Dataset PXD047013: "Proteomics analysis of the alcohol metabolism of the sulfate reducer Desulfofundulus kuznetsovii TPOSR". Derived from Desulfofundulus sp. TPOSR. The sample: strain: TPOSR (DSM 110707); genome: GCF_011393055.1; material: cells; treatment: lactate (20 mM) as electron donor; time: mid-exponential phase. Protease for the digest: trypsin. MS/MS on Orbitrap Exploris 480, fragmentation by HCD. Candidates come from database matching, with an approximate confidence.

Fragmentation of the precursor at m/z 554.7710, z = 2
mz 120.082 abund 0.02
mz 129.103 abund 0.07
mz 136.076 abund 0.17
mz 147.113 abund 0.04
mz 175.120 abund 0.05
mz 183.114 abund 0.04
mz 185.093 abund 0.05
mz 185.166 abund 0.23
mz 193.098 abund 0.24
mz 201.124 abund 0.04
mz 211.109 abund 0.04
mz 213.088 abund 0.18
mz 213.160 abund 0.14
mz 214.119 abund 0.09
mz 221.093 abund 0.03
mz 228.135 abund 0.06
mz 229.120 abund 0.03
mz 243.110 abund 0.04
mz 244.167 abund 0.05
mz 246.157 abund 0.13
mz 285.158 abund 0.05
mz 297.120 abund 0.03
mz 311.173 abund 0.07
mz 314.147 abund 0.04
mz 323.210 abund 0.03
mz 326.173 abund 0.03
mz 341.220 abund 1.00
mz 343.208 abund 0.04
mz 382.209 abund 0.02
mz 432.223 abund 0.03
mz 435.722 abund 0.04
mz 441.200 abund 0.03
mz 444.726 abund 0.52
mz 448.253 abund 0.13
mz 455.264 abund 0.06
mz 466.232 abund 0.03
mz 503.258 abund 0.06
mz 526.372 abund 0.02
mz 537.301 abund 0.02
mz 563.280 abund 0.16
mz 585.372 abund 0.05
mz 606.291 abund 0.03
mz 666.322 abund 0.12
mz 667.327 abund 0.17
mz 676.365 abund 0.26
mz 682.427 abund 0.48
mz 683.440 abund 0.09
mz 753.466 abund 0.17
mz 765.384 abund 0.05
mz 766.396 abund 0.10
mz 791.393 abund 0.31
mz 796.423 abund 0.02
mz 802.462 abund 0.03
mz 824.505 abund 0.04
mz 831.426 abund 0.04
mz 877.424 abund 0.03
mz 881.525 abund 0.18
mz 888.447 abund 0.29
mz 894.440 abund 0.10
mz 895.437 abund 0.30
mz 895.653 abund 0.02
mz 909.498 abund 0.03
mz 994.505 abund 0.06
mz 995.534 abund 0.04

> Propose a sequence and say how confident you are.
1. GYPDLDTTAR	almost certain, 99%

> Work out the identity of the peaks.
444.726 y8²⁺ | 791.393 y7 | 888.447 y8 | 676.365 y6 | 193.098 a2 | 136.076 immonium Y | 563.280 y5 | 246.157 y2 | 448.253 y4 | 175.120 y1 | 435.722 y8-H2O²⁺ | 221.093 b2 | 441.200 int(PDLD) | 326.173 int(PDL)

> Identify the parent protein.
Tryptophan synthase alpha chain (trpA, A0A1M6HGU6, Desulfofundulus thermosubterraneus), residues 28 to 37.

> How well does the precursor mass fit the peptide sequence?
Taking 554.7671 as the calculated m/z, the error equals +7.0 ppm.